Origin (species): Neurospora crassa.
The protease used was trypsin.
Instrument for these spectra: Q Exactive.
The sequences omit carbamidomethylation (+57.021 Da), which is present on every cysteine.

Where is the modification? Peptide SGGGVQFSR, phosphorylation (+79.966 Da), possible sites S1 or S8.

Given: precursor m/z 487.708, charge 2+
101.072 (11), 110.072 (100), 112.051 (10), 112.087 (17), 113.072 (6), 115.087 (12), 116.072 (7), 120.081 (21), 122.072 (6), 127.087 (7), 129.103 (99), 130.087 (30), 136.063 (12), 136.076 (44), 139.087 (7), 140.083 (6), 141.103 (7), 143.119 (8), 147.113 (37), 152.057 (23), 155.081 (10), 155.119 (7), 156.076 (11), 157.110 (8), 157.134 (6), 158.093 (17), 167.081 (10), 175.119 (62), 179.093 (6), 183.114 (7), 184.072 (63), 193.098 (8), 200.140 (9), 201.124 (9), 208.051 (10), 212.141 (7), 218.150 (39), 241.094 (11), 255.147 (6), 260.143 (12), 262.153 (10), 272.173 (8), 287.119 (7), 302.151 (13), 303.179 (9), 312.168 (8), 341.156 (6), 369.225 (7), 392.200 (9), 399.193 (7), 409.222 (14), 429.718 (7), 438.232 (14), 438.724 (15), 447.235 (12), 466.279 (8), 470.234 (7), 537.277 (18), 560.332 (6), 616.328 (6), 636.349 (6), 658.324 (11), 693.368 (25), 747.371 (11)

S1 bears the modification, and the peptide is S(ph)GGGVQFSR. y3 at 409.222, y4 at 537.277 and y6 at 693.368 will fit S1 but will not fit S8.

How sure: 0.99
Peak identities: 101.07 [imm(Q)], 112.09 [imm(R-NH3)], 120.08 [imm(F)], 157.11 [y1-H2O], 158.09 [y1-NH3], 175.12 [y1], 184.07 [b3-H3PO4], 241.09 [b4-H3PO4], 262.15 [y2], 392.20 [y3-NH3], 409.22 [y3], 438.72 [precursor-H3PO4++], 537.28 [y4], 636.35 [y5], 693.37 [y6]